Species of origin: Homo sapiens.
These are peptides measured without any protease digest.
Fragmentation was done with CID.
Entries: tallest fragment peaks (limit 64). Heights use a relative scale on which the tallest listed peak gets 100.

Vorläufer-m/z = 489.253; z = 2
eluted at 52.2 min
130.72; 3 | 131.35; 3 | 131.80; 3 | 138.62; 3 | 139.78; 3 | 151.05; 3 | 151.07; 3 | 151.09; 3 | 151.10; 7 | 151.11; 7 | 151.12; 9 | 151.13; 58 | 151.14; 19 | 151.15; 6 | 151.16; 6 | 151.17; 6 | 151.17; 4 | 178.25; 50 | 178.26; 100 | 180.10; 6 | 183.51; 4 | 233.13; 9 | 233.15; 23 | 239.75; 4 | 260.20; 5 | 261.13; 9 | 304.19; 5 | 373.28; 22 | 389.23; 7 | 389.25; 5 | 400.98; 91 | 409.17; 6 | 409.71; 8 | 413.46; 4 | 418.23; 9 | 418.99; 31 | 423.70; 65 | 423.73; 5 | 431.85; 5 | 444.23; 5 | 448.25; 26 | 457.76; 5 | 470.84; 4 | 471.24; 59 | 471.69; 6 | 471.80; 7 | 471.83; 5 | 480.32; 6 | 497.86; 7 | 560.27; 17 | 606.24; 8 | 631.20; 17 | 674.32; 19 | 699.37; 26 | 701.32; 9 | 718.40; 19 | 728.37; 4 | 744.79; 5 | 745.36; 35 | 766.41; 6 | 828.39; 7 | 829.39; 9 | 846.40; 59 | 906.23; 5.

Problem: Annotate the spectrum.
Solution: y2 +TI at 233.15 | y3 +A at 304.19 | y4 +N at 418.23 | b2 +M(ox)L at 261.13 | b5 +AEV at 560.27 | b6 +N at 674.32 | b7 +A at 745.36 | b8 +T at 846.40 | y7-H2O at 699.37 | b8-H2O at 828.39 | b8-NH3 at 829.39 | a2 at 233.13

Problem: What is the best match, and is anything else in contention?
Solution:
1. M(ox)LAEVNATI, probability 0.99

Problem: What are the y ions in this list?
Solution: y2, y3 and y4.

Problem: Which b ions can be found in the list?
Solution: b2, b5, b6, b7 and b8.

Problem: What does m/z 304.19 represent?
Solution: The peak at m/z 304.19 comes from y3, that is, the last 3 residues (ATI), charge 1+.

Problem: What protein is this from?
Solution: Signal transducer and activator of transcription 5A (STAT5A, P42229), residues 312 to 320; it is shared, with other genes numbering 1.